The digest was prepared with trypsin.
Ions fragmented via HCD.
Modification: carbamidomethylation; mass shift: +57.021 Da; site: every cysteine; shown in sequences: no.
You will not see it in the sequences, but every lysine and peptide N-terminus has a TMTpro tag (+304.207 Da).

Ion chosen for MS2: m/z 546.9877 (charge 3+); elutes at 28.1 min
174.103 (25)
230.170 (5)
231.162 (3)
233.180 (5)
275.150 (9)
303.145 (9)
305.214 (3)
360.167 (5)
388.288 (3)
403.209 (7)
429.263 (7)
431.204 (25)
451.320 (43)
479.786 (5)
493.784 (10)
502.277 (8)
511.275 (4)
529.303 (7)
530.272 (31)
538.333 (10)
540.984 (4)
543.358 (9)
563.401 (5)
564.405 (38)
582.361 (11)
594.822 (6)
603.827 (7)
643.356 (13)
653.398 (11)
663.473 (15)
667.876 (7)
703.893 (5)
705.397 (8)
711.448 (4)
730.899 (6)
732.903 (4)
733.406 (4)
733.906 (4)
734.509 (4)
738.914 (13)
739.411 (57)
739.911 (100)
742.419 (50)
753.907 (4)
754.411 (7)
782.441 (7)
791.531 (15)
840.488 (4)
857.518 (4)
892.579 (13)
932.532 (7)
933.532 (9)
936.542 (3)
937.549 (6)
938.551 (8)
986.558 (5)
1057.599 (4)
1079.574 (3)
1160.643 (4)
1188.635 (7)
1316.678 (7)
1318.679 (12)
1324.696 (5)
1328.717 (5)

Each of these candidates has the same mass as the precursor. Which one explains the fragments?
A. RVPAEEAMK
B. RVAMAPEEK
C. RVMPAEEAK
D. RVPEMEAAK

RVPAEEAMK, listed as A.

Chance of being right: 0.99
Fragment ions: 231.162 b1++; 305.214 cleaved tag; 429.263 b5++; 451.320 y1; 493.784 b6++; 529.303 b7++; 540.984 precursor-H2O+++; 543.358 b2-NH3; 582.361 y2; 594.822 b8++; 653.398 y3; 711.448 b4-NH3; 782.441 y4; 840.488 b5-NH3; 857.518 b5; 986.558 b6; 1057.599 b7; 1079.574 y7; 1160.643 a8; 1188.635 b8